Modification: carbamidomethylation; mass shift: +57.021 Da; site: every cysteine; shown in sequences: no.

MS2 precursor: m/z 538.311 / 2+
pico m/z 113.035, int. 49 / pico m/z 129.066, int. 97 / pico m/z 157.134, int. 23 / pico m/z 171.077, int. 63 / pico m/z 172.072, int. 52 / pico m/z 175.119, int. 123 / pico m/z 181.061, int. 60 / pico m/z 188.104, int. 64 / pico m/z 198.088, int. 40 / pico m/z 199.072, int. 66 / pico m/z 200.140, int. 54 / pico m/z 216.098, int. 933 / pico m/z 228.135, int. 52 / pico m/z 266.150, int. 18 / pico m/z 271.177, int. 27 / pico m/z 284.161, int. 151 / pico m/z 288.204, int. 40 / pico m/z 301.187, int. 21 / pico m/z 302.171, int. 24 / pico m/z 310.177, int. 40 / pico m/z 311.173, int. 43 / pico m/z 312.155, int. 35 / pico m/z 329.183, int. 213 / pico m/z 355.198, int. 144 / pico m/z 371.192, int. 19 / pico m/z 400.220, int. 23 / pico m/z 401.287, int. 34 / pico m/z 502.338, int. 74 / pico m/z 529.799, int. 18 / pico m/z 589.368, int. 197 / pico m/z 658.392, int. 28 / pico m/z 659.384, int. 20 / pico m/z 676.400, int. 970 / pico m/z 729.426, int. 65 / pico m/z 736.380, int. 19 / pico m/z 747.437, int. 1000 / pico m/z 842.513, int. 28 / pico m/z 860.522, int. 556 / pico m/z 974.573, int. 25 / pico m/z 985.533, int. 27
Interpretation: TNLASSTLLR (confidence 0.50) or TNLASSTIIR (confidence 0.50)
Observed mass: 1074.607 Da
Annotation (best match): 175.12 is y1; 188.10 is a2; 198.09 is b2-H2O; 199.07 is b2-NH3; 200.14 is int(NL-CO); 216.10 is b2; 228.14 is int(NL); 271.18 is y2-NH3; 284.16 is int(STL-H2O); 288.20 is y2; 301.19 is a3; 302.17 is int(STL); 311.17 is b3-H2O; 312.16 is b3-NH3; 329.18 is b3; 400.22 is b4; 401.29 is y3; 502.34 is y4; 529.80 is precursor-NH3++; 589.37 is y5; 658.39 is y6-H2O; 676.40 is y6; 729.43 is y7-H2O; 747.44 is y7; 842.51 is y8-H2O; 860.52 is y8; 974.57 is y9

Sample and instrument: Sample organism: Homo sapiens. The data were collected using HCD fragmentation.